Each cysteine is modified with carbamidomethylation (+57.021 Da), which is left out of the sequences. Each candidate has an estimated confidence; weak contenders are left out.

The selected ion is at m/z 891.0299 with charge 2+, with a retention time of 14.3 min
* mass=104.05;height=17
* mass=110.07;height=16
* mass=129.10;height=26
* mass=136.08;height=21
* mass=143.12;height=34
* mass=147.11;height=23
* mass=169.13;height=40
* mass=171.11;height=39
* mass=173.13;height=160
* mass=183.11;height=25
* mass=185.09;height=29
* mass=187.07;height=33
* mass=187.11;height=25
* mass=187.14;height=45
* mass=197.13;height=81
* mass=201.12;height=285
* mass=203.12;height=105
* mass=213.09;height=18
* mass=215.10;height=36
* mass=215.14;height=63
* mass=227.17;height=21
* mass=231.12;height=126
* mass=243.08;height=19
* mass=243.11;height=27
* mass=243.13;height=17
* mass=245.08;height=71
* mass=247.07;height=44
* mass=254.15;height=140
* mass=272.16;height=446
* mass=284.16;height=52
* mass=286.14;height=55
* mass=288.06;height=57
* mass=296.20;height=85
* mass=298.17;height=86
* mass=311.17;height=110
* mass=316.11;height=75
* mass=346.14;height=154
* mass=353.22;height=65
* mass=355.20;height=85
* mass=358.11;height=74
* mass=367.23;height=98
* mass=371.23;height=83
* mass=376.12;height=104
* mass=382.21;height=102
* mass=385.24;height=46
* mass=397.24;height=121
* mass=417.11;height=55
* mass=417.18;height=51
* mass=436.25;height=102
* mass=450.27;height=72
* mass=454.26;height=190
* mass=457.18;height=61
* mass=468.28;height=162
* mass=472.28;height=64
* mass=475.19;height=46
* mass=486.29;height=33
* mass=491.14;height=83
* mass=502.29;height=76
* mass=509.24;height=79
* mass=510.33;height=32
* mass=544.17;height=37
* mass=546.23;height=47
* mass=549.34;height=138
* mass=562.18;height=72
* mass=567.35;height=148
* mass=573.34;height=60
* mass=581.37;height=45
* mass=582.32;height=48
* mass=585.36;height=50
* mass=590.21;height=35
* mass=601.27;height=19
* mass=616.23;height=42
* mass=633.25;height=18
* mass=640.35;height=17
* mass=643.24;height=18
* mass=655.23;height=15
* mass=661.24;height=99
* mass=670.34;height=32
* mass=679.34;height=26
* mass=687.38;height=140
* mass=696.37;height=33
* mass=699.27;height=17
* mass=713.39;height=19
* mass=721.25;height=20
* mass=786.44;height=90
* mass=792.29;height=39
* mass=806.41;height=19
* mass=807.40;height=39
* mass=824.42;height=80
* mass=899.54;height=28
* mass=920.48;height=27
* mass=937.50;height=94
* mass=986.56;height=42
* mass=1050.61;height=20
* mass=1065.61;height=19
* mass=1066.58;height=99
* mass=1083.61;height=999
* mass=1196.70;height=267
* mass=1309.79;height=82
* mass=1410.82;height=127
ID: TVAVTIIPSIVNANQIK (prob. 99%)
Formula: C80H141N21O24
Calculated monoisotopic mass: 1780.0458 Da
Error: -0.3 ppm
Share of listed intensity explained: 57%
Backbone bonds with an ion: 13 of 16
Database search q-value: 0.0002
Observed mass: 1780.045 Da
Fragment matches: 129.10 -> y1-H2O | 143.12 -> VA-CO internal | 147.11 -> y1 | 171.11 -> VA internal | 173.13 -> a2 | 183.11 -> b2-H2O | 185.09 -> PS internal | 187.14 -> TI-CO internal | 197.13 -> TI-H2O internal | 201.12 -> b2 | 215.14 -> TI internal | 227.17 -> II internal | 243.11 -> NQ internal | 254.15 -> b3-H2O | 272.16 -> b3 | 298.17 -> IPS internal | 353.22 -> b4-H2O | 371.23 -> b4 | 385.24 -> AVTI internal | 397.24 -> PSIV internal | 450.27 -> y8^2+ | 454.26 -> b5-H2O | 472.28 -> b5 | 502.29 -> y4 | 567.35 -> b6-H2O | 573.34 -> y5 | 582.32 -> PSIVNA internal | 585.36 -> b6 | 670.34 -> y6-NH3 | 687.38 -> y6 | 786.44 -> y7 | 899.54 -> y8 | 986.56 -> y9 | 1065.61 -> y10-H2O | 1066.58 -> y10-NH3 | 1083.61 -> y10 | 1196.70 -> y11 | 1309.79 -> y12 | 1410.82 -> y13

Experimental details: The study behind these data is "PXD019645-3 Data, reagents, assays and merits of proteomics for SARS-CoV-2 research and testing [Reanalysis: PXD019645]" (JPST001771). The sample: material: cells. Proteins were cut into peptides with trypsin. Mass spectrometer used: Orbitrap Fusion Lumos.